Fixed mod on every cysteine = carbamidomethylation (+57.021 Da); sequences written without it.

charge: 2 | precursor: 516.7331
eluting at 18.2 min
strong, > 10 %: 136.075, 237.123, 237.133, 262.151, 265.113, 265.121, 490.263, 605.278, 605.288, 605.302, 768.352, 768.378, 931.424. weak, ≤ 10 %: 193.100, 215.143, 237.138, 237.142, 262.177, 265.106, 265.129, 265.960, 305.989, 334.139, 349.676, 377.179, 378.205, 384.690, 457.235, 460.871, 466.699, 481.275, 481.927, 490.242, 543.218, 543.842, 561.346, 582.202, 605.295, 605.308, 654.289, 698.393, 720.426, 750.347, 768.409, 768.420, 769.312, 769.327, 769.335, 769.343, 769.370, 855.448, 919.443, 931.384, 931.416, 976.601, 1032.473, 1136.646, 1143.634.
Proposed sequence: TYYDIDSR
Probability correct: 99%
Competing matches: none
Formula: C45H65N11O17; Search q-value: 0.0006; Neutral mass: 1031.452 Da; Stretches of unproven order: S7-R8
Identified fragments: 262.15 y2, 377.18 y3, 490.26 y4, 605.29 y5, 768.35 y6, 931.42 y7, 265.12 b2, 750.35 y6-18, 237.12 a2, 136.08 Y immonium

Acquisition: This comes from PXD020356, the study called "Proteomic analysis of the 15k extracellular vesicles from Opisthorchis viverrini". Sample origin: Opisthorchis viverrini. The study characterises the proteome of the larger extracellular vesicles (microvesicles pelleting at 15,000 g) released by the liver fluke Opisthorchis viverrini. Vesicles were split into surface-exposed peptides, luminal cargo and membrane-associated proteins, and each fraction was analysed by LC-MS/MS. Recorded for this sample: material: extracellular vesicles pelleting at 15,000 g (microvesicles); extract: EV cargo (luminal) proteins. The digesting enzyme was trypsin. Spectra were acquired on TripleTOF 6600.